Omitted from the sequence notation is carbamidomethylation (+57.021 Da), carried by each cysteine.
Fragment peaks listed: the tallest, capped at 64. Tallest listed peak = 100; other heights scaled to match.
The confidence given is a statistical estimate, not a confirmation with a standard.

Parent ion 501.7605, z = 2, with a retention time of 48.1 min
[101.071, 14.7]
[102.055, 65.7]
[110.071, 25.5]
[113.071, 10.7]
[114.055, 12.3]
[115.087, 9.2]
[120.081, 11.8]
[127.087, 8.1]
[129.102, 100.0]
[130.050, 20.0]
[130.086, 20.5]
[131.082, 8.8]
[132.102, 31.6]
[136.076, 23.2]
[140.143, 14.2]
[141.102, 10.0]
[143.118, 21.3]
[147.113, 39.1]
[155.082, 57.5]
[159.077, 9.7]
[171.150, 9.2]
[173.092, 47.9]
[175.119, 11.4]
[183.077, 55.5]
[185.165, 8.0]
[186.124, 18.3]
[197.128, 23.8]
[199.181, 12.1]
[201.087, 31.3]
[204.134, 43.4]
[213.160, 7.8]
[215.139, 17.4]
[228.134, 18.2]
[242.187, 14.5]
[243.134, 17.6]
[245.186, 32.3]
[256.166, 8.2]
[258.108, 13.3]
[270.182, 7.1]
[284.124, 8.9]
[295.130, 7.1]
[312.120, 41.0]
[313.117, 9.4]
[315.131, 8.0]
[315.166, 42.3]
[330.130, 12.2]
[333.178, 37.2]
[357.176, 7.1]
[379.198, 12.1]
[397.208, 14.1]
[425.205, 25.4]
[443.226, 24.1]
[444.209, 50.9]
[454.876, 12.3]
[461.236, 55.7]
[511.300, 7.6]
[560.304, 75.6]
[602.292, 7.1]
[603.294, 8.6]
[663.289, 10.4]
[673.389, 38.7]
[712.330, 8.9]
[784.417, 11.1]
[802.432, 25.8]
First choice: EAELVQEGK (very high)
Modifications: none
Elemental formula: C42H71N11O17
Backbone bonds with an ion: 7 of 8
From protein: Caspase-14 (CASP14, P31944)
Termini: one end was not made by the enzyme
Assigned peaks:
101.071 imm Q
102.055 a(1)
129.102 y(1)-18
130.086 y(1)-17
147.113 y(1)
173.092 a(2)
183.077 b(2)-18
185.165 LV-28 internal
186.124 y(2)-18
201.087 b(2)
204.134 y(2)
213.160 LV internal
215.139 EL-28 internal
228.134 VQ internal
243.134 EL internal
258.108 QE internal
312.120 b(3)-18
315.131 QEG internal
315.166 y(3)-18
330.130 b(3)
333.178 y(3)
357.176 VQE internal
425.205 b(4)-18
443.226 y(4)-18
444.209 y(4)-17
461.236 y(4)
560.304 y(5)
673.389 y(6)
784.417 y(7)-18
802.432 y(7)

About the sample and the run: Species of origin: Homo sapiens. Experimental condition: material: skin stratum corneum (tape strip); clinical group: actinic keratosis lesion. Proteolysis was carried out with trypsin. For these measurements the instrument was Q Exactive and fragmentation was done by HCD.